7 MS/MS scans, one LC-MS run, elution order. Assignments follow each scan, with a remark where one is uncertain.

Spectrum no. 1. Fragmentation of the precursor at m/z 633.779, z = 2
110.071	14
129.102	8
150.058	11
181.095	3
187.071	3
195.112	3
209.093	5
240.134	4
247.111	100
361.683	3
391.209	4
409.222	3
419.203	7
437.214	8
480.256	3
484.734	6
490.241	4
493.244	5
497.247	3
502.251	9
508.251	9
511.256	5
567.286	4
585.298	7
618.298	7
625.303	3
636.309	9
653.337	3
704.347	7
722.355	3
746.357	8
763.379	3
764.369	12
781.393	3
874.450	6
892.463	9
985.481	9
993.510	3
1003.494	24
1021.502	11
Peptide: no reliable match
Observed mass: 1265.543 Da

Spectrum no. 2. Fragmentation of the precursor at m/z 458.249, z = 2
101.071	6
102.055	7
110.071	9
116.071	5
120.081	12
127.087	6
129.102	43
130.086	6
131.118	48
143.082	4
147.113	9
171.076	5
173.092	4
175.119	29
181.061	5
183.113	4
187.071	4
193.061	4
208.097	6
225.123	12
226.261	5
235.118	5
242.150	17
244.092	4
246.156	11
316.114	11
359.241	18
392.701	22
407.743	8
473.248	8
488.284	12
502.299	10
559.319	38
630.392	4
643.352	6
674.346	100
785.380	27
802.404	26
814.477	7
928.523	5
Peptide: LQDAEIAR (confidence 99%)
Formula: C38H66N12O14
Protein: Protein S100-A6 (S100A6, P06703)
Location: 48-55
Observed mass: 914.483 Da
What each peak is: {"y(1)": 175.12, "y(2)": 246.16, "y(3)": 359.24, "y(4)": 488.28, "y(5)": 559.32, "y(6)": 674.35, "y(7)": 802.40, "b(2)": 242.15, "y(7)-NH3": 785.38, "y(7)-H2O 2+": 392.70, "b(2)-NH3": 225.12, "internal DA": 187.07, "internal QD": 244.09, "internal DAE": 316.11, "imm Q": 101.07, "imm E": 102.06}

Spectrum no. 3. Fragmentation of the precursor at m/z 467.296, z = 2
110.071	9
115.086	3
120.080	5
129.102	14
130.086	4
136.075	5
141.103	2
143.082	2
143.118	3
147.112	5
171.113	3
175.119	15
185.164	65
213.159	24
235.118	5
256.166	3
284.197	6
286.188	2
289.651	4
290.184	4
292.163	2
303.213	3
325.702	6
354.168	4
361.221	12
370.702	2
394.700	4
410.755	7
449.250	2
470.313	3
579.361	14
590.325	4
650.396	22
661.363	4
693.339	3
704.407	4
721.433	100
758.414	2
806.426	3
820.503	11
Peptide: LVAALYKR (confidence 90%)
Formula: C44H76N12O10
Protein: Lipoprotein lipase (LPL, P06858)
Location: 95-102
Observed mass: 932.577 Da
What each peak is: {"y(1)": 175.12, "y(2)": 303.21, "y(4)": 579.36, "y(4) 2+": 290.18, "y(5)": 650.40, "y(5) 2+": 325.70, "y(6)": 721.43, "y(6) 2+": 361.22, "y(7)": 820.50, "y(7) 2+": 410.76, "b(2)": 213.16, "b(3)": 284.20, "y(2)-NH3": 286.19, "y(3)-NH3": 449.25, "y(6)-NH3": 704.41, "a(2)": 185.16, "internal AA-CO": 115.09, "internal AA": 143.08, "internal VA-CO": 143.12, "internal VA": 171.11, "internal AAL": 256.17, "internal YK": 292.16, "imm Y": 136.08}

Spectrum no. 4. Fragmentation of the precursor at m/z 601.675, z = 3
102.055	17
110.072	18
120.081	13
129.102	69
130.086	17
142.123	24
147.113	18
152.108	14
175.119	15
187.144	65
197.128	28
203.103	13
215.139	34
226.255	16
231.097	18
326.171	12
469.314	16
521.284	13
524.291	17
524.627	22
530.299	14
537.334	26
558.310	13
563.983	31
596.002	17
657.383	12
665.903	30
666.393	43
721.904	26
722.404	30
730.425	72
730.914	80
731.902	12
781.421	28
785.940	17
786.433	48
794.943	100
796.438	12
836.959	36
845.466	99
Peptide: unknown
Observed mass: 1802.003 Da

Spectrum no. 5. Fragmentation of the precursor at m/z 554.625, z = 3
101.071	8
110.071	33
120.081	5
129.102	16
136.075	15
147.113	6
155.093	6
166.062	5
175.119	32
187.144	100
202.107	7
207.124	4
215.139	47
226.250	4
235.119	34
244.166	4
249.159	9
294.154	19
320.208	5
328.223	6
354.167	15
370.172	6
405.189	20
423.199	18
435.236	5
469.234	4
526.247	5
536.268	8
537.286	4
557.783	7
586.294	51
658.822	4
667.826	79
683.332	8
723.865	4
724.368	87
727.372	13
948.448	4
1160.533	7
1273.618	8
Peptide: not identified
Observed mass: 1660.853 Da

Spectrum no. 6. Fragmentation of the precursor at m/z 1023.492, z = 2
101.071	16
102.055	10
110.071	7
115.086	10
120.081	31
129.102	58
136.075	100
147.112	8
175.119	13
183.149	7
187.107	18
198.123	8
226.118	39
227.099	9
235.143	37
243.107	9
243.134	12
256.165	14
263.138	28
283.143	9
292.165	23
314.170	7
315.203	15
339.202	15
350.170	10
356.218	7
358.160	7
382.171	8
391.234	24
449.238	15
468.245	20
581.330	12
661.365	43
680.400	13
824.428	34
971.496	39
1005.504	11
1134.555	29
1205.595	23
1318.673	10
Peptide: not identified
Observed mass: 2044.969 Da

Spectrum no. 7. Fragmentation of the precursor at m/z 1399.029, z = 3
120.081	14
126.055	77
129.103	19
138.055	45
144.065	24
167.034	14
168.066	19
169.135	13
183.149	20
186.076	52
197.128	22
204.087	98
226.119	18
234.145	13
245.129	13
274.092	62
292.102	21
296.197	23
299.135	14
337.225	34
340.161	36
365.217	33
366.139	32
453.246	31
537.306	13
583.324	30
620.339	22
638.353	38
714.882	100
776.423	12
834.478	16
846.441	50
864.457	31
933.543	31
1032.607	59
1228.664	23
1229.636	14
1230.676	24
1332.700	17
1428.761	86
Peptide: unassigned
Observed mass: 4194.065 Da

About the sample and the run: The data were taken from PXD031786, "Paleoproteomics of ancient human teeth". Material from Homo sapiens was analysed. Conditions of this sample: material: ancient tooth. Digestion of the proteins employed trypsin. Measurements were performed with Orbitrap Exploris 480 as the instrument.